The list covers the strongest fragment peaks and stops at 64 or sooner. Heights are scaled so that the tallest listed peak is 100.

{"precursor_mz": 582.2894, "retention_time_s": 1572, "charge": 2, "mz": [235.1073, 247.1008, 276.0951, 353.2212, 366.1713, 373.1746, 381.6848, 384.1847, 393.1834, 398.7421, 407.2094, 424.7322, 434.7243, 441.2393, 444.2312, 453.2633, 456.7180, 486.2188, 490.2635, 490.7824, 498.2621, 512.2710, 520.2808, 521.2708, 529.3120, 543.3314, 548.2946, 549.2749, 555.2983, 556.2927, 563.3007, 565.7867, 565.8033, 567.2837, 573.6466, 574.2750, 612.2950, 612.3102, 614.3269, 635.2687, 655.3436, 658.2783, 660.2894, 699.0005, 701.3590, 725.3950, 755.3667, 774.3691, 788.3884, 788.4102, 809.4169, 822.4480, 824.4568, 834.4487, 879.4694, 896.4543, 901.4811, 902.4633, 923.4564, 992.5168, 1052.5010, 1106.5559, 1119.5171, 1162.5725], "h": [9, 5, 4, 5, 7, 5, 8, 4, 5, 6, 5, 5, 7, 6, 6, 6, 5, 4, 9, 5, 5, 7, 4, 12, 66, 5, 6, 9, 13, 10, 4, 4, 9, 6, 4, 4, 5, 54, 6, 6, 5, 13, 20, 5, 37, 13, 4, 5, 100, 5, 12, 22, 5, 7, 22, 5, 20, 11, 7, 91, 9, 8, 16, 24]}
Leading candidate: DFLSGDPERK
ID confidence: highly likely
Formula: C50H78N14O18; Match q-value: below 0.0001; Measured neutral mass: 1162.564 Da; Order not shown by the fragments: D1-F2, G5-D6, P7-K10
Annotation: y7 788.39 | y4 529.31 | y6 701.36 | y8 901.48 | a2 235.11 | b6 635.27 | int. LSGD 373.17

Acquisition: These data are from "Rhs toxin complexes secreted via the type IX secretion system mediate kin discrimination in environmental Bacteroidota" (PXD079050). The analysed material came from Chryseobacterium nematophagum. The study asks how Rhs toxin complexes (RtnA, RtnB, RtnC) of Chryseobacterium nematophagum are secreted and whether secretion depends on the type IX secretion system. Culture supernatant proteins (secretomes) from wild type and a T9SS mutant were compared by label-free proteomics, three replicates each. The sample: material: culture supernatant (secreted proteins); time: overnight culture; extract: TCA precipitation. The sample was digested using trypsin. What were the spectra measured on? timsTOF HT.